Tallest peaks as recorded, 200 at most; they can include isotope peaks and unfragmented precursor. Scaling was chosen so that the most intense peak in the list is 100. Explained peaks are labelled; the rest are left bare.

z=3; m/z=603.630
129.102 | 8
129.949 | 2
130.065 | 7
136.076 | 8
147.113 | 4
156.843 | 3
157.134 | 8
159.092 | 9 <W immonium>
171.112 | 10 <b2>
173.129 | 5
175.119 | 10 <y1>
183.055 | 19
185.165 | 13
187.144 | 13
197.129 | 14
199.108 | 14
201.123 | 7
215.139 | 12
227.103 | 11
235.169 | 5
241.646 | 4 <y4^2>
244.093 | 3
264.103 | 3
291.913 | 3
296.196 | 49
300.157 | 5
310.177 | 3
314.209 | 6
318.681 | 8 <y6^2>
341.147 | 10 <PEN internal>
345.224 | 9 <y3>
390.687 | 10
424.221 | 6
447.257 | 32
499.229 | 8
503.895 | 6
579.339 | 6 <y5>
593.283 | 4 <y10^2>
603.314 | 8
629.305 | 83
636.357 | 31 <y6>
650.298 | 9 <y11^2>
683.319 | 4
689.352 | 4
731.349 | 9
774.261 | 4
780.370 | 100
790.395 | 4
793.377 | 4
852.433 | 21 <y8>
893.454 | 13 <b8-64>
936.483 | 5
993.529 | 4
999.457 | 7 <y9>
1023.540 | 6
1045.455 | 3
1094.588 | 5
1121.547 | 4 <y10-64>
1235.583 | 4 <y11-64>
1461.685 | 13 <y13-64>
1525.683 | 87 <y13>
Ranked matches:
  LGIPENWM[Oxidation]TDGPHGIR	0.99
Formula: C79H121N23O24S | Calculated mass: 1807.8676 Da | Matched intensity: 33% | Bond coverage: 11 of 15 | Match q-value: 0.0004

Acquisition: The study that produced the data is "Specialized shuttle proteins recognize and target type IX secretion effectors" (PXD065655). Sample species: Flavobacterium johnsoniae. The enzyme used for digestion was trypsin. For these measurements the instrument was Q Exactive Plus. Fragments with a clear isotope pattern were recalculated as singly charged ions.